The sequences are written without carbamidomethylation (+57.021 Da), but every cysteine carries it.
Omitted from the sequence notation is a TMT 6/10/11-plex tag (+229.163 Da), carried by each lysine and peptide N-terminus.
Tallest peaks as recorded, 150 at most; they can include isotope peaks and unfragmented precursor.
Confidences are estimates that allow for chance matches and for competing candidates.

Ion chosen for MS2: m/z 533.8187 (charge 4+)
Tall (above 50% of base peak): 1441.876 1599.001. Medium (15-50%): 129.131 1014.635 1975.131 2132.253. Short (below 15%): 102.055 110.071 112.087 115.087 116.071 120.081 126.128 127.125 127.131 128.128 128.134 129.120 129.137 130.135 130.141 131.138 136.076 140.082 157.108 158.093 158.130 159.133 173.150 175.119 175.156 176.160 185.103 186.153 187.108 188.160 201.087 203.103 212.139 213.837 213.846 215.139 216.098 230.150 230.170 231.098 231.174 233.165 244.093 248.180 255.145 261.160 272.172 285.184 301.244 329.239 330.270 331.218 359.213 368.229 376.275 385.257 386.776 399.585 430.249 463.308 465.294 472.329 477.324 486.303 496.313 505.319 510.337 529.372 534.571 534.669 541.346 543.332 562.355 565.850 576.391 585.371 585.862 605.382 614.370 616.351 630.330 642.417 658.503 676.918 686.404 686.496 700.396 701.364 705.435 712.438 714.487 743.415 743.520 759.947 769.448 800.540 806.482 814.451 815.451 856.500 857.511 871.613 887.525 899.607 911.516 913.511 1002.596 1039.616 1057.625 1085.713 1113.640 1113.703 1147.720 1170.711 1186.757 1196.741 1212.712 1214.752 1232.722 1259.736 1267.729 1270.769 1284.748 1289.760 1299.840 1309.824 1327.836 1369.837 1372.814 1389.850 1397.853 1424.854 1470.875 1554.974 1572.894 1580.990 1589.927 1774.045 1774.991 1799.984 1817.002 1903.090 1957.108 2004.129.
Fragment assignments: 102.055 (imm E), 112.087 (imm R-NH3), 126.128 (reporter), 127.125 (reporter), 127.131 (reporter), 128.128 (reporter), 128.134 (reporter), 129.131 (reporter), 129.137 (reporter), 130.135 (reporter), 130.141 (reporter), 131.138 (reporter), 230.170 (tag ion), 231.174 (tag ion M+1), 331.218 (a1), 359.213 (b1), 376.275 (y1), 430.249 (b2), 496.313 (y4++), 505.319 (y2), 543.332 (b3), 565.850 (y5-NH3++), 614.370 (b4), 743.415 (b5), 759.947 (y8++), 856.500 (b6), 887.525 (y11++), 1147.720 (y5), 1259.736 (y6-NH3), 1372.814 (y7-NH3), 1389.850 (y7), 1572.894 (y9-NH3), 1589.927 (y9), 1774.045 (y11), 2132.253 (precursor)
Candidates:
  EAIAELEREKEK | 90%
Mods: only the fixed ones
Share of listed intensity explained: 26%
Backbone bonds with an ion: 10 of 11
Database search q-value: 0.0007
Protein match: Plectin (PLEC, Q15149)
Species: Homo sapiens
Stretches of unproven order: E9-K10

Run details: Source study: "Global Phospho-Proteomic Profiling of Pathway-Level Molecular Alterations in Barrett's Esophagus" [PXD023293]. In terms of species, the sample is from Homo sapiens. Conditions of this sample: material: esophageal biopsy; multiplexed: Barrett's esophagus, paired adjacent normal and non-Barrett's control biopsies. The digest was prepared with trypsin. These spectra were measured on Q Exactive HF-X. Fragment peaks have been charge-reduced to 1+ wherever their charge could be determined.